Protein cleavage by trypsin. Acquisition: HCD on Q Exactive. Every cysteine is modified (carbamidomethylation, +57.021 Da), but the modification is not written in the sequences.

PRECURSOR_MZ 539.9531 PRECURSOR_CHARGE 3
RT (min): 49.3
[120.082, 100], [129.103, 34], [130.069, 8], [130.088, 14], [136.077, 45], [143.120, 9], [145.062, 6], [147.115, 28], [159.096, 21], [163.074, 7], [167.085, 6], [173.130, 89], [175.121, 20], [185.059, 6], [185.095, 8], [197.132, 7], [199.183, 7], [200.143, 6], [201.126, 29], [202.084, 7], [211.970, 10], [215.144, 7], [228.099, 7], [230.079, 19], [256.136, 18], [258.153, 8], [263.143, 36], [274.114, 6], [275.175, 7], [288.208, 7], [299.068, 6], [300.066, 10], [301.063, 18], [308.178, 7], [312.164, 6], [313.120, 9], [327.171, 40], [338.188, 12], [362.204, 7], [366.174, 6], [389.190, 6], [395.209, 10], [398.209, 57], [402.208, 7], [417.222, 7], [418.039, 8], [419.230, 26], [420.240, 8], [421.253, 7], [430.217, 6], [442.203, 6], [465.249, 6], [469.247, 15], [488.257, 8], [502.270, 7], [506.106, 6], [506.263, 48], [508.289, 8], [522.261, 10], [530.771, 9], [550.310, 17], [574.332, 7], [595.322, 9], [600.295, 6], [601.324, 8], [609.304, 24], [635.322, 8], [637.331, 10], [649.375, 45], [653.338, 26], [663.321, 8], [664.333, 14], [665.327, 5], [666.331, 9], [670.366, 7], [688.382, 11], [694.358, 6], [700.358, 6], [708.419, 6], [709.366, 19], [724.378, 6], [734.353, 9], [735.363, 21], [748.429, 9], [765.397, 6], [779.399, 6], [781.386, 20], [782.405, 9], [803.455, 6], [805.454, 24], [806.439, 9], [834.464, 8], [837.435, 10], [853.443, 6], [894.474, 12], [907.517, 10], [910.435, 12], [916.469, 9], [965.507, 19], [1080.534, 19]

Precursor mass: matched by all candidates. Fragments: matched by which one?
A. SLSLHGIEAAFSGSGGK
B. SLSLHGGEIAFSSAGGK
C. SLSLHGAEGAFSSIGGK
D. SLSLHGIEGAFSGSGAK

Candidate D, SLSLHGIEGAFSGSGAK. Matches among the b and y ions: 10 for A, 15 for B, 7 for C and 18 for D.

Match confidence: 0.99
Interpreted peaks: 147.115 is y(1)+ | 275.175 is y(3)+ | 362.204 is y(4)+ | 419.230 is y(5)+ | 506.263 is y(6)+ | 653.338 is y(7)+ | 327.171 is y(7)++ | 724.378 is y(8)+ | 781.386 is y(9)+ | 910.435 is y(10)+ | 1080.534 is y(12)+ | 609.304 is y(13)++ | 709.366 is y(15)++ | 201.126 is b(2)+ | 595.322 is b(6)+ | 708.419 is b(7)+ | 837.435 is b(8)+ | 894.474 is b(9)+ | 965.507 is b(10)+ | 600.295 is b(12)++ | 129.103 is y(1)-H2O+ | 130.088 is y(1)-NH3+ | 402.208 is y(5)-NH3+ | 488.257 is y(6)-H2O+ | 635.322 is y(7)-H2O+ | 700.358 is y(15)-H2O++ | 663.321 is b(14)-H2O++ | 173.130 is a(2)+ | 145.062 is int SG | 202.084 is int GSG | 338.188 is int SLH | 395.209 is int SLHG | 120.082 is imm. F